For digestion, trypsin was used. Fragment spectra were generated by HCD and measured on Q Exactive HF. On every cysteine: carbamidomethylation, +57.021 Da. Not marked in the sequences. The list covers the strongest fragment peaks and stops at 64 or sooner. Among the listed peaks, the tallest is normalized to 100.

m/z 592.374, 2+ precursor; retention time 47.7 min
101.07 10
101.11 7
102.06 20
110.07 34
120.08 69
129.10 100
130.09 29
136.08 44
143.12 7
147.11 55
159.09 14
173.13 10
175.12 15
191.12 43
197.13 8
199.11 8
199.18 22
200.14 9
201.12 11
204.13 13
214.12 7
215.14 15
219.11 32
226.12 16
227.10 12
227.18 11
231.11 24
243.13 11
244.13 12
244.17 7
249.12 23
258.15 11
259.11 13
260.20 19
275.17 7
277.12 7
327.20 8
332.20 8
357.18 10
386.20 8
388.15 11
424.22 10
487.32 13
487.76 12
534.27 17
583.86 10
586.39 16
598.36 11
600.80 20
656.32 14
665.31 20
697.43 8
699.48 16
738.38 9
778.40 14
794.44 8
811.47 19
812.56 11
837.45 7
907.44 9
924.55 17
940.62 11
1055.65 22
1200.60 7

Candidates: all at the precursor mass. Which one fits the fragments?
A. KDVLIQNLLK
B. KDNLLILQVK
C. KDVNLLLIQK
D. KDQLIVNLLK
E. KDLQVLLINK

D. The number of matched b and y ions is 9 for A, 6 for B, 5 for C, 13 for D and 7 for E.

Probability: 99%
Fragment matches:
m/z 129.10: y(1)-H2O
m/z 147.11: y(1)
m/z 130.09: y(1)-NH3
m/z 1055.65: y(9)
m/z 811.47: b(7)
m/z 260.20: y(2)
m/z 924.55: b(8)
m/z 699.48: y(6)
m/z 586.39: y(5)
m/z 226.12: b(2)-H2O
m/z 487.32: y(4)
m/z 244.13: b(2)
m/z 227.10: b(2)-NH3
m/z 940.62: y(8)
m/z 598.36: b(5)
m/z 812.56: y(7)
m/z 583.86: p-NH3^2
m/z 357.18: internal DQL
m/z 101.07: Imm-Q
m/z 794.44: b(7)-NH3
m/z 697.43: b(6)
m/z 327.20: internal IVN
m/z 101.11: a(1)